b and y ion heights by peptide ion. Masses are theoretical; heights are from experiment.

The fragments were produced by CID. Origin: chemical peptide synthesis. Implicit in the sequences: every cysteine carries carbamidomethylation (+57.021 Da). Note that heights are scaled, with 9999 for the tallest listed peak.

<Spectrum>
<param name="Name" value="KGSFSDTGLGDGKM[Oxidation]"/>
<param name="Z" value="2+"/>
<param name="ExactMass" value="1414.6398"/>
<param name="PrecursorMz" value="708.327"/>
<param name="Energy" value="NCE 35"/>
<mzs>273.156 294.148 347.165 351.170 362.169 420.224 447.222 455.203 466.197 498.719 507.256 523.218 533.246 561.757 572.253 622.283 625.804 636.302 644.280 693.324 723.331 780.352 794.371 893.436 909.398 950.458 996.430 1065.485 1122.506 1143.499 1230.531 1250.601 1287.552</mzs>
<intensities>164 310 9 3725 33 552 30 49 459 58 503 1966 103 130 246 6801 1175 732 691 1396 1108 980 5541 6059 838 1583 1296 9999 3344 405 536 3144 2051</intensities>
<ion>"b3" "y2" "y7^2" "y3" "b7^2" "b4" "b9^2" "y9^2" "y4" "y10^2" "b5" "y5" "b11^2" "b12^2" "y11^2" "b6" "b13^2" "y6" "y13^2" "y7" "b7" "b8" "y8" "b9" "y9" "b10" "y10" "b11" "b12" "y11" "y12" "b13" "y13"</ion>
</Spectrum>

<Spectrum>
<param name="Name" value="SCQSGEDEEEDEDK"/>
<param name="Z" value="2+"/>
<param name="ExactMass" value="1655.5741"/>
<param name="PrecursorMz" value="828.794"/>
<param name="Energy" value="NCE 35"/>
<mzs>248.070 262.140 376.129 391.182 463.161 504.686 506.209 520.182 635.252 641.234 649.225 705.263 764.252 764.294 785.278 893.294 893.337 1008.364 1022.337 1137.407 1151.379 1194.428 1266.406 1281.460 1395.449 1409.519 1510.476</mzs>
<intensities>926 804 1007 1057 1289 125 3105 301 3276 104 1706 4633 5273 5273 1339 4262 4262 7748 1423 2661 1684 8485 1191 9999 1220 3361 832</intensities>
<ion>"b2" "y2" "b3" "y3" "b4" "y8^2" "y4" "b5" "y5" "y11^2" "b6" "y12^2" "b7" "y6" "y13^2" "b8" "y7" "y8" "b9" "y9" "b10" "y10" "b11" "y11" "b12" "y12" "b13"</ion>
</Spectrum>

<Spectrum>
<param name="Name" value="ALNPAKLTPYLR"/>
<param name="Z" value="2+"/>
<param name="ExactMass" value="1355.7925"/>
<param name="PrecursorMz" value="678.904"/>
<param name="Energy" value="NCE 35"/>
<mzs>288.203 298.182 299.171 396.224 405.248 445.777 451.266 467.261 481.295 529.821 535.306 548.319 586.843 591.848 595.356 643.385 649.367 708.440 762.451 809.488 890.546 906.541 961.583 1058.636 1069.604 1172.679 1182.688 1285.763</mzs>
<intensities>87 144 460 325 38 944 158 577 396 9999 186 3159 6337 68 321 859 5698 1350 7182 992 3142 36 939 5224 181 444 464 5</intensities>
<ion>"y2" "b6^2" "b3" "b4" "b8^2" "y7^2" "y3" "b5" "y8^2" "y9^2" "b10^2" "y4" "y10^2" "b11^2" "b6" "y11^2" "y5" "b7" "y6" "b8" "y7" "b9" "y8" "y9" "b10" "y10" "b11" "y11"</ion>
</Spectrum>

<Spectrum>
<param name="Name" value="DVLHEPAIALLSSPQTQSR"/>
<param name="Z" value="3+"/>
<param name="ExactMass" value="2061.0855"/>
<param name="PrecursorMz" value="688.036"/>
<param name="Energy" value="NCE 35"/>
<mzs>215.103 233.126 246.132 262.151 297.648 310.162 328.187 346.174 358.688 390.210 402.204 438.235 445.720 473.753 491.257 502.262 530.295 558.804 586.837 594.288 594.323 619.316 630.353 650.865 673.869 716.369 722.396 734.910 762.378 786.425 799.431 803.401 836.949 867.960 875.462 890.433 900.978 944.494 946.499 974.037 1003.517 1059.583 1116.601 1172.667 1187.638 1259.699 1346.731</mzs>
<intensities>23 29 16 479 32 70 60 22 1286 382 645 272 267 1897 878 648 5131 402 6562 554 554 370 5644 709 1159 9999 87 69 297 383 76 4545 607 126 606 5566 1993 1075 1813 102 640 2263 85 332 62 110 269</intensities>
<ion>"b2" "b4^2" "y4^2" "y2" "b5^2" "y5^2" "b3" "b6^2" "y6^2" "y3" "y7^2" "b8^2" "y8^2" "b9^2" "y4" "y9^2" "b10^2" "y10^2" "b11^2" "b5" "y11^2" "y5" "b12^2" "y12^2" "b13^2" "y6" "b14^2" "y14^2" "b7" "b15^2" "y15^2" "y7" "b16^2" "y16^2" "b8" "y8" "b17^2" "b18^2" "b9" "y18^2" "y9" "b10" "y10" "b11" "y11" "b12" "b13"</ion>
</Spectrum>

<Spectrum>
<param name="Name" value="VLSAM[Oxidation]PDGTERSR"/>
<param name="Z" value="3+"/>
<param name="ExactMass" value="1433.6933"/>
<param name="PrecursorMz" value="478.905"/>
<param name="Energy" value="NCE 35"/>
<mzs>175.119 209.630 213.160 262.151 274.151 300.192 324.675 353.186 371.229 418.252 459.225 518.264 532.743 547.295 568.262 587.282 611.778 615.317 648.342 668.320 705.364 730.344 787.365 820.391 917.444 1017.456</mzs>
<intensities>23 25 1237 18 10 123 5 812 55 49 1549 193 454 14 456 51 9999 41 19 965 97 72 76 3 3 2</intensities>
<ion>"y1" "y3^2" "b2" "y2" "y4^2" "b3" "y5^2" "y6^2" "b4" "y3" "y8^2" "b5" "y9^2" "y4" "y10^2" "b11^2" "y11^2" "b6" "y5" "y12^2" "y6" "b7" "b8" "y7" "y8" "b10"</ion>
</Spectrum>

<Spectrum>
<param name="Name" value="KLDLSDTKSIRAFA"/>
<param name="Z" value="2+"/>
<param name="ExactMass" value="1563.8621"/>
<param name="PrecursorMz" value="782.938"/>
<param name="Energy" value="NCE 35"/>
<mzs>237.123 242.186 308.160 357.213 387.206 447.264 451.253 464.262 470.297 548.293 551.311 557.329 577.346 604.835 629.362 662.349 664.378 672.356 718.891 738.414 792.473 893.520 901.499 988.531 1008.547 1095.579 1101.615 1208.663 1257.716 1323.690 1436.774</mzs>
<intensities>22 276 173 1402 75 333 87 1743 899 802 435 824 1139 1483 2342 5126 7304 5825 6240 6127 2780 9999 2116 227 2583 6127 1457 4672 16 2585 790</intensities>
<ion>"y2" "b2" "y3" "b3" "b7^2" "y8^2" "b8^2" "y4" "b4" "y10^2" "b10^2" "b5" "y5" "y11^2" "b11^2" "y12^2" "y6" "b6" "y13^2" "b13^2" "y7" "y8" "b8" "b9" "y9" "y10" "b10" "y11" "b11" "y12" "y13"</ion>
</Spectrum>

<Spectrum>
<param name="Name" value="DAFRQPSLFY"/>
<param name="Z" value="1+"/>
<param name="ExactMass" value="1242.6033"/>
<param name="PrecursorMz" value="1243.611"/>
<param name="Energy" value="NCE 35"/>
<mzs>442.234 490.241 618.299 626.318 715.352 754.377 802.384 910.478 915.468 1057.547 1062.537 1128.584</mzs>
<intensities>28 731 577 462 6 126 140 262 309 311 1371 9999</intensities>
<ion>"y3" "b4" "b5" "y5" "b6" "y6" "b7" "y7" "b8" "y8" "b9" "y9"</ion>
</Spectrum>

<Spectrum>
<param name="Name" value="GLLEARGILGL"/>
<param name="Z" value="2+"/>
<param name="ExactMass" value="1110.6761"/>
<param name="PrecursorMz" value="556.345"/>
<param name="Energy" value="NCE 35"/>
<mzs>171.113 189.123 284.197 302.207 349.203 405.745 413.239 415.292 462.287 471.293 472.313 484.277 490.798 527.835 628.414 640.378 697.399 699.451 810.483 828.494 923.567 941.578 980.589</mzs>
<intensities>754 3264 1004 4121 48 773 675 166 3684 4148 1219 438 4680 337 840 1815 348 1701 8461 2023 9999 672 996</intensities>
<ion>"b2" "y2" "b3" "y3" "b7^2" "b8^2" "b4" "y4" "b9^2" "y9^2" "y5" "b5" "b10^2" "y10^2" "y6" "b6" "b7" "y7" "b8" "y8" "b9" "y9" "b10"</ion>
</Spectrum>

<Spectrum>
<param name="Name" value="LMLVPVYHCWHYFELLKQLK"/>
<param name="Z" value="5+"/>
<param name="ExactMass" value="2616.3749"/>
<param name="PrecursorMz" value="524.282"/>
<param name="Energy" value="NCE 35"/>
<mzs>210.483 245.132 248.178 260.197 291.192 315.221 340.215 358.216 371.763 388.255 394.569 436.284 440.255 457.284 477.267 479.570 502.282 509.818 516.350 554.337 555.625 557.283 582.948 591.350 601.312 629.434 653.405 659.880 663.656 688.689 701.351 718.852 742.519 752.919 786.736 791.757 800.384 816.469 824.430 832.935 871.561 901.464 938.439 982.996 1018.630 1032.530 1051.523 1115.571 1318.752</mzs>
<intensities>9 9999 61 48 5 86 74 772 662 143 135 44 99 624 31 295 1485 455 561 428 625 79 219 1022 2396 485 422 251 175 388 96 90 26 65 6 2106 5 426 137 520 56 382 32 606 82 36 5 31 3</intensities>
<ion>"y5^3" "b2" "y6^3" "y2" "y7^3" "y5^2" "y8^3" "b3" "y6^2" "y3" "y9^3" "y7^2" "y10^3" "b4" "b8^2" "b11^3" "y11^3" "y8^2" "y4" "b5" "y12^3" "b9^2" "b13^3" "y9^2" "y13^3" "y5" "b6" "y10^2" "b15^3" "y15^3" "b16^3" "b11^2" "y6" "y11^2" "b18^3" "y18^3" "b12^2" "b7" "b19^3" "y12^2" "y7" "y13^2" "b14^2" "y14^2" "y8" "y15^2" "b16^2" "b17^2" "y10"</ion>
</Spectrum>

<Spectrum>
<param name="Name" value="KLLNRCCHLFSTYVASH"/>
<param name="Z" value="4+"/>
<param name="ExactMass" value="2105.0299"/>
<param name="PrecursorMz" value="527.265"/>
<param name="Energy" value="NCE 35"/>
<mzs>156.077 178.139 207.111 209.143 235.160 242.186 243.109 262.487 288.642 313.211 314.146 315.830 339.166 355.270 361.516 382.682 413.214 441.205 456.217 469.313 473.241 477.245 494.548 541.771 546.582 565.282 576.278 581.288 584.596 598.304 598.313 621.983 622.291 625.414 650.994 659.986 671.847 677.325 715.363 741.319 764.357 765.887 785.445 819.369 847.419 876.391 896.953 911.426 932.471 932.933 945.476 989.475 1024.510 1082.535 1161.569 1195.619 1342.687</mzs>
<intensities>1656 44 660 144 807 214 1754 65 1581 216 4763 197 925 244 623 456 9999 238 547 1345 212 3581 680 9140 61 1297 7182 262 858 7065 7065 3237 3237 267 1242 9677 6113 3220 3488 406 6367 6728 151 33 6786 136 1191 1582 769 769 45 14 29 19 10 9 5</intensities>
<ion>"y1" "b3^2" "y4^2" "b5^3" "b4^2" "b2" "y2" "b6^3" "y5^2" "b5^2" "y3" "b7^3" "y6^2" "b3" "b8^3" "y7^2" "y4" "y11^3" "y8^2" "b4" "b7^2" "b11^3" "y12^3" "b8^2" "y13^3" "b13^3" "y5" "y10^2" "y14^3" "b14^3" "b9^2" "b15^3" "y15^3" "b5" "b16^3" "y16^3" "b10^2" "y6" "b11^2" "y12^2" "y7" "b12^2" "b6" "y13^2" "b13^2" "y14^2" "b14^2" "y8" "b15^2" "y15^2" "b7" "y16^2" "y9" "b8" "y10" "b9" "b10"</ion>
</Spectrum>